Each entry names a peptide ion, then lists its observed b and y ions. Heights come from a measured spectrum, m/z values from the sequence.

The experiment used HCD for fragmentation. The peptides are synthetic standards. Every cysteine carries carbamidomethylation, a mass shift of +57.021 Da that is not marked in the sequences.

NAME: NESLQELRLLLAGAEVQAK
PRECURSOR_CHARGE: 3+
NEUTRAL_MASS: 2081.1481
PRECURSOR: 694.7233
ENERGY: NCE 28
|Product m/z|I|assignment|
|---|---|---|
|920.04|10000|y17++|
|702.38|8979|y7|
|773.42|7456|y8|
|244.09|5869|b2|
|542.29|5513|b9++|
|886.50|5039|y9|
|819.98|4812|y15++|
|485.75|4236|b8++|
|598.84|3215|b10++|
|876.52|2998|y16++|
|755.95|2234|y14++|
|691.43|1765|y13++|
|655.38|1719|b11++|
|645.36|1650|y6|
|1083.58|1595|b9|
|1196.66|1447|b10|
|634.89|1294|y12++|
|331.12|1211|b3|
|445.28|1037|y4|
|574.32|950|y5|
|690.90|918|b12++|
|346.21|678|y3|
|970.50|597|b8|
|443.75|574|y9++|
|218.15|521|y2|
|387.21|480|y8++|
|999.58|450|y10|
|147.11|431|y1|
|719.41|422|b13++|
|572.27|338|b5|
|444.21|305|b4|
|1309.75|296|b11|
|984.56|264|y18++|
|701.31|233|b6|
|1112.67|226|y11|
|754.93|193|b14++|
|814.39|181|b7|
|968.53|135|b18++|
|323.18|108|y6++|

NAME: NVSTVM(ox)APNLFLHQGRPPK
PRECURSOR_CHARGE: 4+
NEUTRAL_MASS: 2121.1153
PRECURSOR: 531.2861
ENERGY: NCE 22
|Product m/z|I|assignment|
|---|---|---|
|637.01|10000|y17+++|
|702.40|9946|y12++|
|574.32|4695|y15+++|
|468.60|4531|y12+++|
|737.92|3586|y13++|
|811.44|3359|y14++|
|214.12|2976|b2|
|541.29|1825|y14+++|
|228.14|1575|y6+++|
|608.00|1465|y16+++|
|648.30|1241|b6|
|492.28|1010|y13+++|
|860.97|908|y15++|
|540.31|844|y9++|
|501.27|757|b5|
|719.34|714|b7|
|653.87|699|y11++|
|596.85|598|y10++|
|147.11|498|y1|
|659.34|497|b18+++|
|670.03|455|y18+++|
|171.11|392|y3++|
|341.22|316|y3|

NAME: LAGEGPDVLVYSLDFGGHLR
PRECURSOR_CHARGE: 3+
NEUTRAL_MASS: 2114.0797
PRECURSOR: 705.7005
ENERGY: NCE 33
|Product m/z|I|assignment|
|---|---|---|
|1164.58|10000|y10|
|686.37|8062|y6|
|1001.51|7988|y19++|
|1001.52|7988|y9|
|801.40|7227|y7|
|185.13|6636|b2|
|539.30|5273|y5|
|1263.65|4106|y11|
|914.48|3843|y8|
|175.12|3684|y1|
|242.15|3018|b3|
|1376.73|3000|y12|
|951.51|2264|b10|
|739.36|2185|b8|
|852.45|1838|b9|
|582.79|1117|y10++|
|343.69|1066|y6++|
|288.20|931|y2|
|632.33|881|y11++|
|965.99|865|y18++|
|640.29|824|b7|
|844.44|742|y15++|
|457.75|699|y8++|